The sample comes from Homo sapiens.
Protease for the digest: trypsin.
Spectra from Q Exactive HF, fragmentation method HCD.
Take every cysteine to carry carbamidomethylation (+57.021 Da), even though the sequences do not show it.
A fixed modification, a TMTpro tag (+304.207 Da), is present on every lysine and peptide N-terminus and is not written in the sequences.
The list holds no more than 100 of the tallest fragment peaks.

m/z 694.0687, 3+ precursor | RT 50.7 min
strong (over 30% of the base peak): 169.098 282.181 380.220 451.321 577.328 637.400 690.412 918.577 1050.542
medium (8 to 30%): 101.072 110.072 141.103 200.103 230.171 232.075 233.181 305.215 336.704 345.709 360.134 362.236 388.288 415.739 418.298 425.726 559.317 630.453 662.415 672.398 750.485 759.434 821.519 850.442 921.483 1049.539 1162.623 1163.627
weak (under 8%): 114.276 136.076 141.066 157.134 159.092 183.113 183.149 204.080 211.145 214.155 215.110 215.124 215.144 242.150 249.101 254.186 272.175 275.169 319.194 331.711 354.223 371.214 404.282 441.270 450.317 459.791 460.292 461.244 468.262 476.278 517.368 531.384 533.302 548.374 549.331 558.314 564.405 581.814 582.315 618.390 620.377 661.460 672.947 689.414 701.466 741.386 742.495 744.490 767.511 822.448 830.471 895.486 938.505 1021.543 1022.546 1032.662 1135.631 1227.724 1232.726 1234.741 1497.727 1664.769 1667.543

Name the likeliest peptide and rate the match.
GGGTLCAQLPALWK
ID confidence: 0.99

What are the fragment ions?
101.07 [immonium Q] | 141.10 [int(PA-CO)] | 159.09 [immonium W] | 169.10 [int(PA)] | 183.15 [int(LP-CO)] | 200.10 [int(AQ)] | 204.08 [int(CA-CO)] | 211.15 [int(LP)] | 214.16 [int(QL-CO)] | 232.08 [int(CA)] | 242.15 [int(QL)] | 282.18 [int(LPA)] | 305.22 [cleaved tag] | 360.13 [int(CAQ)] | 362.24 [b1] | 451.32 [y1] | 459.79 [y5++] | 460.29 [y5++ iso1] | 468.26 [int(PALW)] | 476.28 [b3] | 549.33 [a4] | 559.32 [b4-H2O] | 577.33 [b4] | 620.38 [y2-NH3] | 637.40 [y2] | 662.42 [a5] | 672.40 [b5-H2O] | 690.41 [b5] | 750.49 [y3] | 821.52 [y4] | 822.45 [a6] | 850.44 [b6] | 918.58 [y5] | 921.48 [b7] | 1021.54 [a8] | 1049.54 [b8] | 1162.62 [b9] | 1163.63 [b9 iso1]

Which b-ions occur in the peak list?
b1, b3, b4, b5, b6, b7, b8 and b9.

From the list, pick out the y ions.
y1, y2, y3, y4 and y5.